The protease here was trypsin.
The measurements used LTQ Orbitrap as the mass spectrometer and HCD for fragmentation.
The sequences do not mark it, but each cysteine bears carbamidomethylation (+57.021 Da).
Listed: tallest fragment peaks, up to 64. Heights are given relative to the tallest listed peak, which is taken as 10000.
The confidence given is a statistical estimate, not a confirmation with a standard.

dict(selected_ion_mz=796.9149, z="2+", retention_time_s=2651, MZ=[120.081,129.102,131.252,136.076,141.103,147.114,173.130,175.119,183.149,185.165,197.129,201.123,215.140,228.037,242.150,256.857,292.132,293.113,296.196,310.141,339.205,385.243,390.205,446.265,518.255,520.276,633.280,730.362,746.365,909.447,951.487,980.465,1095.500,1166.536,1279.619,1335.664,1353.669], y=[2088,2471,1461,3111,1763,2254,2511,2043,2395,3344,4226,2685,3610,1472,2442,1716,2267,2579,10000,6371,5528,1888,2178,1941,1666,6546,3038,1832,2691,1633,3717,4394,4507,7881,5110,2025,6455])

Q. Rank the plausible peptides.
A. LTVIADAYLDQNEK (near certain)

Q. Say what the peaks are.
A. 129.102 = y1-18, 136.076 = Imm-Y, 147.114 = y1, 173.130 = internal-TV-28, 197.129 = b2-18, 201.123 = internal-TV, 215.140 = b2, 296.196 = b3-18, 385.243 = internal-TVIA, 390.205 = y3, 518.255 = y4, 633.280 = y5, 746.365 = y6, 909.447 = y7, 980.465 = y8, 1095.500 = y9, 1166.536 = y10, 1279.619 = y11

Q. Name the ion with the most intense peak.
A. Assignment for m/z 296.196: b3-18, i.e. the first 3 residues (LTV), charge 1+ after loss of water.

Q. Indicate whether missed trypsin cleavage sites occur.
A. None present.